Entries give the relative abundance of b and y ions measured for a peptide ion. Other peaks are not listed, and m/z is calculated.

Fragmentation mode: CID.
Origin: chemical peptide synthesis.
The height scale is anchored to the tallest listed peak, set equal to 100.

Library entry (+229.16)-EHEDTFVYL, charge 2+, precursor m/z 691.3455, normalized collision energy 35
ion 295.165: 10.0 <y2>
ion 394.234: 1.0 <y3>
ion 421.198: 5.0 <b5²⁺>
ion 494.732: 37.0 <b6²⁺>
ion 496.272: 1.0 <b2>
ion 544.267: 100.0 <b7²⁺>
ion 625.314: 49.0 <b3>
ion 642.350: 1.0 <y5>
ion 740.341: 2.0 <b4>
ion 841.389: 3.0 <b5>
ion 988.457: 9.0 <b6>
ion 1087.526: 30.0 <b7>

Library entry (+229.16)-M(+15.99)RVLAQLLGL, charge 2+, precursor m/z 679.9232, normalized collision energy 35
ion 302.207: 2.0 <y3>
ion 377.206: 6.0 <b1>
ion 408.752: 1.0 <b5²⁺>
ion 415.292: 2.0 <y4>
ion 472.781: 14.0 <b6²⁺>
ion 491.824: 10.0 <y9²⁺>
ion 529.323: 49.0 <b7²⁺>
ion 533.307: 2.0 <b2>
ion 543.350: 9.0 <y5>
ion 585.865: 100.0 <b8²⁺>
ion 614.387: 86.0 <y6>
ion 632.375: 1.0 <b3>
ion 745.459: 4.0 <b4>
ion 816.496: 4.0 <b5>
ion 944.555: 6.0 <b6>
ion 982.641: 2.0 <y9>
ion 1057.639: 7.0 <b7>
ion 1170.723: 1.0 <b8>

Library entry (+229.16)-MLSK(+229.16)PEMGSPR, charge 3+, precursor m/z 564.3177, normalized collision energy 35
ion 175.119: 10.0 <y1>
ion 272.172: 6.7 <y2>
ion 359.204: 3.3 <y3>
ion 361.211: 16.7 <b1>
ion 387.184: 6.7 <y7²⁺>
ion 416.225: 13.3 <y4>
ion 459.796: 86.7 <b4²⁺>
ion 474.295: 26.7 <b2>
ion 508.322: 10.0 <b5²⁺>
ion 547.266: 70.0 <y5>
ion 572.844: 53.3 <b6²⁺>
ion 609.329: 86.7 <y9²⁺>
ion 638.364: 26.7 <b7²⁺>
ion 665.871: 43.3 <y10²⁺>
ion 666.875: 30.0 <b8²⁺>
ion 676.308: 10.0 <y6>
ion 710.391: 100.0 <b9²⁺>
ion 758.917: 33.3 <b10²⁺>
ion 773.361: 56.7 <y7>

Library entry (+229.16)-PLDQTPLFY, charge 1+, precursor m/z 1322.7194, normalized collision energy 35
ion 440.307: 7.0 <b2>
ion 539.286: 1.0 <y4>
ion 555.334: 89.0 <b3>
ion 683.393: 39.0 <b4>
ion 784.440: 92.0 <b5>
ion 881.493: 4.0 <b6>
ion 994.577: 40.0 <b7>
ion 1141.646: 100.0 <b8>

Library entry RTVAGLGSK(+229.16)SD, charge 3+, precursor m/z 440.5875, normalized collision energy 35
ion 134.045: 2.0 <y1>
ion 221.077: 21.0 <y2>
ion 299.687: 5.0 <b6²⁺>
ion 328.198: 5.0 <b7²⁺>
ion 333.187: 3.0 <y4²⁺>
ion 361.698: 29.0 <y5²⁺>
ion 371.714: 7.0 <b8²⁺>
ion 418.240: 6.0 <y6²⁺>
ion 428.262: 21.0 <b4>
ion 482.269: 1.0 <y8²⁺>
ion 485.283: 7.0 <b5>
ion 550.343: 100.0 <b9²⁺>
ion 578.335: 4.0 <y3>
ion 582.327: 2.0 <y10²⁺>
ion 593.859: 10.0 <b10²⁺>
ion 598.367: 8.0 <b6>
ion 655.389: 3.0 <b7>
ion 665.367: 2.0 <y4>
ion 722.388: 2.0 <y5>

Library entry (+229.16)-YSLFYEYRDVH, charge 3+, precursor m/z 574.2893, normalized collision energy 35
ion 255.145: 7.0 <y2>
ion 345.172: 2.0 <y5²⁺>
ion 491.225: 2.0 <y7²⁺>
ion 593.350: 3.0 <b3>
ion 676.348: 1.0 <b8²⁺>
ion 689.337: 2.0 <y5>
ion 733.861: 100.0 <b9²⁺>
ion 740.418: 5.0 <b4>
ion 783.396: 29.0 <b10²⁺>
ion 818.379: 2.0 <y6>
ion 981.442: 1.0 <y7>
ion 1032.524: 2.0 <b6>

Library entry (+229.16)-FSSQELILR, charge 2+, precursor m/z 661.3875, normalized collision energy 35
ion 257.689: 2.0 <y4²⁺>
ion 288.203: 6.0 <y2>
ion 377.239: 26.0 <b1>
ion 401.287: 5.0 <y3>
ion 464.271: 13.0 <b2>
ion 514.371: 76.0 <y4>
ion 551.303: 12.0 <b3>
ion 643.414: 11.0 <y5>
ion 679.361: 18.0 <b4>
ion 771.472: 8.0 <y6>
ion 808.404: 100.0 <b5>
ion 858.504: 19.0 <y7>
ion 921.488: 71.0 <b6>
ion 945.536: 55.0 <y8>
ion 1034.572: 58.0 <b7>
ion 1147.656: 31.0 <b8>

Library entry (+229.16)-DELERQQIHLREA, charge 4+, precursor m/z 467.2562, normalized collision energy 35
ion 313.174: 29.3 <y5²⁺>
ion 345.197: 34.2 <b1>
ion 369.716: 2.4 <y6²⁺>
ion 375.199: 12.2 <y3>
ion 384.220: 14.6 <y9³⁺>
ion 427.234: 2.4 <y10³⁺>
ion 436.737: 9.8 <b5²⁺>
ion 460.247: 4.9 <b9³⁺>
ion 474.240: 31.7 <b2>
ion 488.283: 78.0 <y4>
ion 497.942: 4.9 <b10³⁺>
ion 500.767: 21.9 <b6²⁺>
ion 507.943: 51.2 <y12³⁺>
ion 564.796: 100.0 <b7²⁺>
ion 575.826: 7.3 <y9²⁺>
ion 587.324: 19.5 <b3>
ion 592.990: 4.9 <b12³⁺>
ion 621.338: 92.7 <b8²⁺>
ion 625.342: 70.8 <y5>
ion 640.347: 12.2 <y10²⁺>
ion 689.867: 12.2 <b9²⁺>
ion 716.366: 7.3 <b4>
ion 738.426: 4.9 <y6>

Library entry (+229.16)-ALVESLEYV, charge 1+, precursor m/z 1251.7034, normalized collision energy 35
ion 414.291: 7.0 <b2>
ion 513.360: 11.0 <b3>
ion 642.402: 21.0 <b4>
ion 729.434: 21.0 <b5>
ion 842.518: 25.0 <b6>
ion 971.561: 100.0 <b7>
ion 1134.624: 73.0 <b8>

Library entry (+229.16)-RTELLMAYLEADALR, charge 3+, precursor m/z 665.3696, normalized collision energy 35
ion 244.163: 1.0 <b2²⁺>
ion 288.203: 3.0 <y2>
ion 308.684: 12.0 <b3²⁺>
ion 359.240: 41.0 <y3>
ion 365.226: 9.0 <b4²⁺>
ion 386.271: 2.0 <b1>
ion 394.219: 1.0 <y7²⁺>
ion 421.768: 16.0 <b5²⁺>
ion 474.267: 16.0 <y4>
ion 475.751: 6.0 <y8²⁺>
ion 487.319: 52.0 <b2>
ion 522.807: 65.0 <b7²⁺>
ion 545.304: 36.0 <y5>
ion 576.790: 3.0 <y10²⁺>
ion 604.339: 100.0 <b8²⁺>
ion 616.362: 4.0 <b3>
ion 633.332: 6.0 <y11²⁺>
ion 674.347: 39.0 <y6>
ion 689.874: 3.0 <y12²⁺>
ion 725.402: 47.0 <b10²⁺>
ion 729.446: 9.0 <b4>
ion 754.395: 6.0 <y13²⁺>
ion 760.921: 8.0 <b11²⁺>
ion 787.431: 45.0 <y7>
ion 804.919: 5.0 <y14²⁺>
ion 818.434: 81.0 <b12²⁺>
ion 842.530: 14.0 <b5>
ion 853.953: 21.0 <b13²⁺>
ion 910.495: 15.0 <b14²⁺>
ion 950.494: 26.0 <y8>
ion 973.570: 9.0 <b6>
ion 1021.531: 15.0 <y9>
ion 1044.607: 18.0 <b7>
ion 1152.572: 6.0 <y10>
ion 1207.671: 9.0 <b8>
ion 1265.656: 1.0 <y11>
ion 1320.755: 1.0 <b9>
ion 1378.740: 1.0 <y12>

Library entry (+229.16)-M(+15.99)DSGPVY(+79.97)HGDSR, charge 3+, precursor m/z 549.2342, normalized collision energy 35
ion 175.119: 3.0 <y1>
ion 262.151: 44.0 <y2>
ion 286.133: 4.0 <y5²⁺>
ion 377.206: 3.0 <b1>
ion 407.648: 5.0 <y6²⁺>
ion 434.199: 6.0 <y4>
ion 457.182: 1.0 <y7²⁺>
ion 492.233: 15.0 <b2>
ion 505.708: 9.0 <y8²⁺>
ion 534.219: 6.0 <y9²⁺>
ion 571.258: 9.0 <y5>
ion 577.735: 22.0 <y10²⁺>
ion 579.265: 2.0 <b3>
ion 606.752: 3.0 <b8²⁺>
ion 635.248: 5.0 <y11²⁺>
ion 636.286: 10.0 <b4>
ion 692.776: 100.0 <b10²⁺>
ion 736.292: 1.0 <b11²⁺>
ion 814.288: 6.0 <y6>
ion 832.407: 6.0 <b6>
ion 913.356: 1.0 <y7>
ion 1075.437: 2.0 <b7>

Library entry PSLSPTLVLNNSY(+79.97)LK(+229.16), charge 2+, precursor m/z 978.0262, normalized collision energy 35
ion 298.176: 1.0 <b3>
ion 376.276: 41.0 <y1>
ion 385.208: 7.0 <b4>
ion 482.261: 4.0 <b5>
ion 489.360: 25.0 <y2>
ion 583.309: 4.0 <b6>
ion 630.334: 3.0 <y8²⁺>
ion 686.876: 2.0 <y9²⁺>
ion 696.393: 14.0 <b7>
ion 732.389: 14.0 <y3>
ion 737.399: 4.0 <y10²⁺>
ion 785.926: 64.0 <y11²⁺>
ion 795.461: 36.0 <b8>
ion 819.422: 31.0 <y4>
ion 829.442: 27.0 <y12²⁺>
ion 885.984: 10.0 <y13²⁺>
ion 908.545: 26.0 <b9>
ion 929.500: 78.0 <y14²⁺>
ion 933.464: 48.0 <y5>
ion 1022.588: 8.0 <b10>
ion 1047.507: 61.0 <y6>
ion 1136.631: 8.0 <b11>
ion 1160.591: 100.0 <y7>
ion 1223.663: 5.0 <b12>
ion 1259.660: 49.0 <y8>
ion 1372.744: 11.0 <y9>
ion 1466.693: 4.0 <b13>
ion 1473.792: 6.0 <y10>
ion 1570.844: 20.0 <y11>
ion 1579.777: 12.0 <b14>
ion 1657.876: 3.0 <y12>

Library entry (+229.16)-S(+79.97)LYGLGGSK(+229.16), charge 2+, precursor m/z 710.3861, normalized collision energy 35
ion 289.179: 5.0 <y4²⁺>
ion 376.276: 30.0 <y1>
ion 397.169: 27.0 <b1>
ion 463.308: 16.0 <y2>
ion 510.253: 11.0 <b2>
ion 520.329: 31.0 <y3>
ion 577.351: 100.0 <y4>
ion 673.316: 58.0 <b3>
ion 690.435: 24.0 <y5>
ion 730.337: 20.0 <b4>
ion 747.456: 85.0 <y6>
ion 843.422: 50.0 <b5>
ion 900.443: 14.0 <b6>
ion 910.520: 63.0 <y7>
ion 957.464: 6.0 <b7>
ion 1023.604: 66.0 <y8>
ion 1044.496: 8.0 <b8>

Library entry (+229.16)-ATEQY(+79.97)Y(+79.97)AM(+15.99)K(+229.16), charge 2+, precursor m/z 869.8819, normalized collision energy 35
ion 301.207: 4.0 <b1>
ion 376.276: 6.0 <y1>
ion 402.255: 4.0 <b2>
ion 523.311: 1.0 <y2>
ion 531.298: 5.0 <b3>
ion 659.356: 2.0 <b4>
ion 719.782: 2.0 <y8²⁺>
ion 837.378: 100.0 <y4>
ion 1080.408: 2.0 <y5>
ion 1145.416: 1.0 <b6>
ion 1216.453: 2.0 <b7>
ion 1363.488: 2.0 <b8>
ion 1438.556: 4.0 <y8>